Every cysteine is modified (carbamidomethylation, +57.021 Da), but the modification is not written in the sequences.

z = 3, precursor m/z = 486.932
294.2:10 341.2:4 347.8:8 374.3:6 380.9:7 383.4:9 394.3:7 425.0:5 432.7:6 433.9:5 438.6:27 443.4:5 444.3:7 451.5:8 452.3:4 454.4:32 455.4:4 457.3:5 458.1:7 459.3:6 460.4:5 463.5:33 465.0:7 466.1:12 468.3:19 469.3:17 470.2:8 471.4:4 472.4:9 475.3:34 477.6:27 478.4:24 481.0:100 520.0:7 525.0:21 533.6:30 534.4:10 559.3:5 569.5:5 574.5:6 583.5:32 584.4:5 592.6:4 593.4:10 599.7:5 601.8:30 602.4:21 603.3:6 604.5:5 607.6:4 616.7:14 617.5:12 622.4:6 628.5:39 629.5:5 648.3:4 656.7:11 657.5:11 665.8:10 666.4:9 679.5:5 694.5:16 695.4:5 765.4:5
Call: AGQHRGSATSLVFK 99%
Mods: none
Intensity explained: 41%
Precursor neutral mass: 1457.774 Da
Stretches of unproven order: R5-T9, L11-V12, F13-K14
Peak annotations: 294.2 = y2+; 383.4 = y7++ or b8++; 394.3 = b4+; 438.6 = b13+++ or y12-H2O+++; 463.5 = y13+++; 468.3 = b10-H2O++; 477.6 = b10++; 481.0 = precursor-H2O+++; 533.6 = y10++; 583.5 = b12++; 593.4 = y5+; 601.8 = y11++; 665.8 = y12++

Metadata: Recorded for this sample: run type: standard; material: synthetic tryptic peptide pool. Instrument and fragmentation method: Orbitrap Fusion ETD, CID. Fragment tolerance: 0.5 m/z. Origin: chemical peptide synthesis.